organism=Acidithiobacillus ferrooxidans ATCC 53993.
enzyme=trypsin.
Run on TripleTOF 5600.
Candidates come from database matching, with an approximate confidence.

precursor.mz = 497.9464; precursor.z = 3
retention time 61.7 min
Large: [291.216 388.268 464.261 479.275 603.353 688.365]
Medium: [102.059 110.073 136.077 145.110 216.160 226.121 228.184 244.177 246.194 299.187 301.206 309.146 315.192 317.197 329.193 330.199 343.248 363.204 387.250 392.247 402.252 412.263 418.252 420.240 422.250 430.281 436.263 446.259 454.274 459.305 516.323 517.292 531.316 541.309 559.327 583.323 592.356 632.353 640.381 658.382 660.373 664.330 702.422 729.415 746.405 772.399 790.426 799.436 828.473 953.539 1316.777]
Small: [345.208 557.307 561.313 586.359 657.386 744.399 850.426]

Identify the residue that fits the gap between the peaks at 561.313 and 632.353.
The separation is 71.040, consistent with alanine (A) at residue mass 71.037.

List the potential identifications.
[iTRAQ4plex]-ATFPAGTVSGAPK[iTRAQ4plex] - 0.99

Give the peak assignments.
145.11 whole tag
291.22 y1
299.19 b2-H2O
317.20 b2
388.27 y2
436.26 a3
446.26 b3-H2O
459.31 y3
464.26 b3
516.32 y4
561.31 b4
603.35 y5
632.35 b5
702.42 y6
772.40 b7-H2O
790.43 b7